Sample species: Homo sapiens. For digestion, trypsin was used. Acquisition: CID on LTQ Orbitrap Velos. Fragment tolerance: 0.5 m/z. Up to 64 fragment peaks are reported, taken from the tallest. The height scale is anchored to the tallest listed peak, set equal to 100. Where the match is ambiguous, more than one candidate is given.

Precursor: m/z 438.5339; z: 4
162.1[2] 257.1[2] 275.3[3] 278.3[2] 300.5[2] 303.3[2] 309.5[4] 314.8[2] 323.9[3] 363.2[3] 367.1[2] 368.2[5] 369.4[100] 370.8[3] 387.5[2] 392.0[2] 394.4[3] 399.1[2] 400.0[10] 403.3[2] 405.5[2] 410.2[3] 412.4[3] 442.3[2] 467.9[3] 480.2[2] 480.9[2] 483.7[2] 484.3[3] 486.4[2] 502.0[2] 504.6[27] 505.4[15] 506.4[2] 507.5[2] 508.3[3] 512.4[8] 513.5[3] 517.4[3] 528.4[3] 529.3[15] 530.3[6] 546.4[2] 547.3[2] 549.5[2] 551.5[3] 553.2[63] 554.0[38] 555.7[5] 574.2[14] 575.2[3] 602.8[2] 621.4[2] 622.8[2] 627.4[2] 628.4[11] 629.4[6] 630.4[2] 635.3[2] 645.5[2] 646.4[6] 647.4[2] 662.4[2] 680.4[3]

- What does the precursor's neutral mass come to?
  1750.106 Da = 4 × (m/z − 1.00728).

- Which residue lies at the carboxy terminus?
  Arginine [R].

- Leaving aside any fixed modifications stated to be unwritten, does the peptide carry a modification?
  Yes, specifically a SILAC label on K3, a SILAC label on K12 and a heavy SILAC label on R16.

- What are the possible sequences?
  ESK[Label:2H(4)]VVVPPLPGK[Label:2H(4)]AFLR[Label:13C(6)] (confidence 99%)

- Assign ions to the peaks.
  369.4: y10 3+
400.0: y7 2+
504.6: y9 2+
512.4: y4
513.5: y4 isotope
529.3: b5-H2O
547.3: b5
553.2: y10 2+
628.4: b6-H2O
646.4: b6
647.4: b6 isotope

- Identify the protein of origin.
  Sorting nexin-3 (SNX3, O60493), residues 84 to 99.

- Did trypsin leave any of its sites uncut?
  None.

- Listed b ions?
  b5 and b6.

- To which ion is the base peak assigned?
  Assignment for m/z 369.4: y10 3+, i.e. the last 10 residues (PPLPGKAFLR), charge 3+.